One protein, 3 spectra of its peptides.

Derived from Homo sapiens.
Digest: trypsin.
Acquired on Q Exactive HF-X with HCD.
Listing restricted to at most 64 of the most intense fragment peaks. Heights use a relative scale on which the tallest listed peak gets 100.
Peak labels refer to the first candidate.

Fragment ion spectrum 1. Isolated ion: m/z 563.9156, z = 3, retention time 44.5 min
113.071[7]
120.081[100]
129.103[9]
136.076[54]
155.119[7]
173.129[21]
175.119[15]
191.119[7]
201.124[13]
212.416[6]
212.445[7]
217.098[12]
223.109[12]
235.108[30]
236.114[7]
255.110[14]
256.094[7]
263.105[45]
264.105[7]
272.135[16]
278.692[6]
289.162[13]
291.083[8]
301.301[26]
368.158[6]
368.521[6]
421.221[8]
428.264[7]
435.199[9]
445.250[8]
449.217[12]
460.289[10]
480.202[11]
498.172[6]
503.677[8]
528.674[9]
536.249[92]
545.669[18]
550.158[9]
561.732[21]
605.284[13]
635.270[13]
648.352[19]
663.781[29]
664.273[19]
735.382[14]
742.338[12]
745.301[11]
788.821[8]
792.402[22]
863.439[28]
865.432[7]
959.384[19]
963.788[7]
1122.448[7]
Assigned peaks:
y1 175.119
y3 289.162
y5 445.250
y6 605.284
y7 742.338
y9 959.384
y9^2 480.202
y10 1122.448
y10^2 561.732
y11^2 635.270
y12^2 663.781
y13^2 745.301
y14^2 788.821
b2 201.124
y3-17 272.135
a2 173.129
YGF internal 368.158
Imm-F 120.081
Imm-Y 136.076
Rank 1: LSYGFYGC[Carbamidomethyl]HC[Carbamidomethyl]GVGGR [99%]

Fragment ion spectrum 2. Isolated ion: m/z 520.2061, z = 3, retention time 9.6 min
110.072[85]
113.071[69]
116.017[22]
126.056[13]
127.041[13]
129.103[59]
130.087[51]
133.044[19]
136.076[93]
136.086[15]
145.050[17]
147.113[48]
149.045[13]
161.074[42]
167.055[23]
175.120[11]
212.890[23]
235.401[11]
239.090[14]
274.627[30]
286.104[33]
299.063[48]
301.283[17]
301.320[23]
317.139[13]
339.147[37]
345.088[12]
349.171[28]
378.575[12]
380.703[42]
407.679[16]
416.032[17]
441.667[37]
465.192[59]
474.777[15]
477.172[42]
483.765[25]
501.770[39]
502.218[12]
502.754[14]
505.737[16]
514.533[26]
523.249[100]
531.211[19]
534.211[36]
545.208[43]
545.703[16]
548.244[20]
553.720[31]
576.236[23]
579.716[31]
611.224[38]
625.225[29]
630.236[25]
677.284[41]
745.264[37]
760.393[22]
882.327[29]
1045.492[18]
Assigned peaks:
y1 147.113
y4 630.236
y5 745.264
y6 882.327
y6^2 441.667
b2 317.139
b3 477.172
b3^2 239.090
b4 576.236
b5 677.284
b5^2 339.147
b6^2 407.679
b7^2 465.192
b8^2 545.208
b9^2 625.225
y1-18 129.103
y1-17 130.087
a4 548.244
precursor-17^3 514.533
Imm-H 110.072
Imm-C(cam) 133.044
Imm-Y 136.076
Rank 1: RC[Carbamidomethyl]C[Carbamidomethyl]VTHDC[Carbamidomethyl]C[Carbamidomethyl]YK [99%]

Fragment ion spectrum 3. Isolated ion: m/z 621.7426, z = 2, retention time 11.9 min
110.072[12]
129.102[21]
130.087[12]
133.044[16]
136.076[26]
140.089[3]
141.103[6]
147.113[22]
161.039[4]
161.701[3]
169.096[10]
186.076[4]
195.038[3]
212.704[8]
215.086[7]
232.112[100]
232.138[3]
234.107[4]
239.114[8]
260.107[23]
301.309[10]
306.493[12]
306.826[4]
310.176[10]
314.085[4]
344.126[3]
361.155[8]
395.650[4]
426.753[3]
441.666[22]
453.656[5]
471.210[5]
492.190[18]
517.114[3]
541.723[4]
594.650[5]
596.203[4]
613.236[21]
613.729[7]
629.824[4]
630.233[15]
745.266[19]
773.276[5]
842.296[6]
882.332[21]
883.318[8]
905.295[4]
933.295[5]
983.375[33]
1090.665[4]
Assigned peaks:
y1 147.113
y2 310.176
y4 630.233
y5 745.266
y6 882.332
y6^2 441.666
y7 983.375
y7^2 492.190
y8^2 541.723
b2 260.107
b3 361.155
b5 613.236
b6 773.276
b7 933.295
y1-18 129.102
y1-17 130.087
a1 133.044
a2 232.112
TH internal 239.114
Imm-H 110.072
Imm-Y 136.076
Rank 1: C[Carbamidomethyl]VTHDC[Carbamidomethyl]C[Carbamidomethyl]YK [99%]

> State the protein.
Phospholipase A2, membrane associated (PLA2G2A, P14555).

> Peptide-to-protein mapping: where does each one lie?
LSYGFYGCHCGVGGR (39-53), RCCVTHDCCYK (62-72), CVTHDCCYK (64-72).

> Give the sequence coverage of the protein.
A total of 26 of 144 residues (18%).